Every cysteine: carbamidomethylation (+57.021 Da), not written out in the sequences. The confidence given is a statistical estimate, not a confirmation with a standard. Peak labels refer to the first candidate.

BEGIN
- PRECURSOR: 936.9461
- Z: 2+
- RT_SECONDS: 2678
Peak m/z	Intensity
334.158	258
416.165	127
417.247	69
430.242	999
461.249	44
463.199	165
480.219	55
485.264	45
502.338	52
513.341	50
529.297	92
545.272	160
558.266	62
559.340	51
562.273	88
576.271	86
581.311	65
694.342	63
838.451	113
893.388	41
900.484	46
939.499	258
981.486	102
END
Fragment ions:
* 430.242 = y4
* 545.272 = y5 +D
* 981.486 = y9
* 334.158 = b2 +FW
* 463.199 = b3 +E
* 562.273 = b4 +V
Likeliest peptide: FWEVVCAEHGIDPTGR
Assignment confidence: 90%
PTMs: only the fixed ones; Matched intensity: 57%; Bond coverage: 6 of 15; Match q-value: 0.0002; Organism: Hordeum vulgare; Observed mass: 1871.878 Da

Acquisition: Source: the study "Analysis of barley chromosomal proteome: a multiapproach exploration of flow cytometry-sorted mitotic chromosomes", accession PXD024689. Sampled organism(s): Hordeum vulgare. Sample conditions: strain: Morex. Protein digestion was performed with trypsin. Tandem mass spectra were obtained on maXis.